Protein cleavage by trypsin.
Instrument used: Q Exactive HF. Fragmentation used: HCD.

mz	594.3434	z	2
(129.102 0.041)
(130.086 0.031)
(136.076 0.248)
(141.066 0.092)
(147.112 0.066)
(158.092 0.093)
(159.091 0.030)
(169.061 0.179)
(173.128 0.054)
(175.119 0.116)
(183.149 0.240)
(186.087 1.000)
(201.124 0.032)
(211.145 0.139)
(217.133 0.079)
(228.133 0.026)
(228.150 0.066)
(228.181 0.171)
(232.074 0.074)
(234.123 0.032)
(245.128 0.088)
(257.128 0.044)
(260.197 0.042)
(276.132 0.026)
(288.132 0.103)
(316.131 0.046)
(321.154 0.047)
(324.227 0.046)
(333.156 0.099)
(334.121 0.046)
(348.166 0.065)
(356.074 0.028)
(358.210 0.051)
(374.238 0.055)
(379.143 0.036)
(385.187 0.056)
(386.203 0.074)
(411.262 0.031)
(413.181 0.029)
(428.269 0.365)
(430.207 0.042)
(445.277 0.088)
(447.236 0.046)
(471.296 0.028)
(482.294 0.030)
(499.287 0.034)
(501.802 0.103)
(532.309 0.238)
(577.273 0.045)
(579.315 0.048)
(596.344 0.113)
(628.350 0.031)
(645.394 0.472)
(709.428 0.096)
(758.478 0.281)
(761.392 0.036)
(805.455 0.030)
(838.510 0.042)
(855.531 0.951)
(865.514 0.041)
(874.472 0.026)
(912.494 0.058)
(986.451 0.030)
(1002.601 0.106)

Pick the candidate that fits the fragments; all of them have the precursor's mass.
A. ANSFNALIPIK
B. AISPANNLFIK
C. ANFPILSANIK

Option C.

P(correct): 0.99
Identified fragments:
- b2, 186.087
- y8, 855.531
- y6, 645.394
- y8 2+, 428.269
- y7, 758.478
- internal PI-CO, 183.149
- y5, 532.309
- b2-NH3, 169.061
- internal PI, 211.145
- internal PILSAN, 596.344
- y9, 1002.601
- y9 2+, 501.802
- b3, 333.156
- a2, 158.092
- internal FP, 245.128
- y4, 445.277
- internal FP-CO, 217.133
- internal LSAN, 386.203
- y1, 147.112
- y3, 374.238
- internal LS-CO, 173.128
- internal FPI, 358.210
- b3-NH3, 316.131
- internal PIL, 324.227
- y8-NH3, 838.510
- b4, 430.207
- y2, 260.197
- y1-H2O, 129.102
- internal LS, 201.124
- y1-NH3, 130.086
- internal PILS, 411.262
- internal PILSA, 482.294
- b4-NH3, 413.181
- internal FPIL, 471.296
- internal NI, 228.133